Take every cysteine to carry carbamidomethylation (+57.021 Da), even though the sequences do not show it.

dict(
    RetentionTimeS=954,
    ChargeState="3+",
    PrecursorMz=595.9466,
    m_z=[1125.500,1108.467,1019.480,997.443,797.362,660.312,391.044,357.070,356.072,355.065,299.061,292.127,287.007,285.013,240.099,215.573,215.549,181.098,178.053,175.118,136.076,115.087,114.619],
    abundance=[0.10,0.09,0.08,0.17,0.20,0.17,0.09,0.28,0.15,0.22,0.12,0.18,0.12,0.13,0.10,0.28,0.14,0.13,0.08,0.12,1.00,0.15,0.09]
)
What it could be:
#1 AAYQQVQAEHNAANDR (90%)
PTMs: none
Formula: C73H112N26O27
Error: -0.6 ppm
Matched intensity: 52%
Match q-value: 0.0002
Source protein: Uncharacterized protein Rv2229c (Rv2229c, P9WLH3)
Taxon: Mycobacterium tuberculosis
Observed mass: 1784.818 Da
Order not fixed by the main ion series: A1-V6, A8-E9, N11-D15
Peak assignments: 136.076 is imm(Y); 797.362 is y(7); 292.127 is int. YQ; 660.312 is y(6); 997.443 is y(9); 115.087 is a(2); 175.118 is y(1); 1125.500 is y(10); 1108.467 is y(10)-17

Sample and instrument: This sample is of Mycobacterium tuberculosis origin. Experimental condition: material: cells; medium: Middlebrook 7H9 with OADC; extract: whole-cell lysate, in-gel trypsin digest. Proteins were cut into peptides with trypsin. Spectra from Q Exactive.